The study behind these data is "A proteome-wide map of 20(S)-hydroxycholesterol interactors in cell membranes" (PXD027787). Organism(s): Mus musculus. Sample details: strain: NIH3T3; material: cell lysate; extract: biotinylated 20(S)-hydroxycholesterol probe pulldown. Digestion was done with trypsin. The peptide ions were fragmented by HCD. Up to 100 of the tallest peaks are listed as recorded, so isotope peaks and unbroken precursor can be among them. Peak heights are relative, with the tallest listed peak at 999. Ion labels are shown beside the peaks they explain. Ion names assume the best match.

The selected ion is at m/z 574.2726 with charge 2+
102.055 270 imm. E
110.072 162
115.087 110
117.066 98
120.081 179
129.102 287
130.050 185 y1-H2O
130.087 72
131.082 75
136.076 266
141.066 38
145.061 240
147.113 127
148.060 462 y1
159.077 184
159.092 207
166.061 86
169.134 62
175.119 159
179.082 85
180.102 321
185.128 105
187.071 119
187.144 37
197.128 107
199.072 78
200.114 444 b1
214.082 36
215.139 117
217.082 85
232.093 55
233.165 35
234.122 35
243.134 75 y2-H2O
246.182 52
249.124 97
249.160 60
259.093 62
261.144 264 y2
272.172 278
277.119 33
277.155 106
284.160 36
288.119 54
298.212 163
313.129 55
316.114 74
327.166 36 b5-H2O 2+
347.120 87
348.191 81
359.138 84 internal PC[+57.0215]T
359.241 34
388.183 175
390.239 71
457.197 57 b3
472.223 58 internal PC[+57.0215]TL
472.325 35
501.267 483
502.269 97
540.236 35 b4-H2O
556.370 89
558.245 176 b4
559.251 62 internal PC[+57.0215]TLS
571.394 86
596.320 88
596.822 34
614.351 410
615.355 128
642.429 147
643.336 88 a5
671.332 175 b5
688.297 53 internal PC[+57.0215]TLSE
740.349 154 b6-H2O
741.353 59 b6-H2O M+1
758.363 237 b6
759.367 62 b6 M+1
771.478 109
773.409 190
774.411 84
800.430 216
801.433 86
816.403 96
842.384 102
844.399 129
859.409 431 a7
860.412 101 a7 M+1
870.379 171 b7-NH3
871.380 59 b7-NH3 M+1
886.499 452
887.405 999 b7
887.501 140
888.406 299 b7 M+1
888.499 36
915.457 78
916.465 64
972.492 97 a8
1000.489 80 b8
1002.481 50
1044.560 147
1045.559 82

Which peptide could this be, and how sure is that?
[+43.0058]-RPC[+57.0215]TLSELE (fairly confident, 85%)

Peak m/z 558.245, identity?
Assignment for m/z 558.245: b4, i.e. the first 4 residues (RPCT), charge 1+.

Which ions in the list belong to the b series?
b1, b3, b4, b5, b6, b7 and b8.

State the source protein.
Prolyl 4-hydroxylase subunit alpha-1 (P4ha1, Q60715), residues 526 to 534.

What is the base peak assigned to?
m/z 887.405: b7, the first 7 residues (RPCTLSE), charge 1+.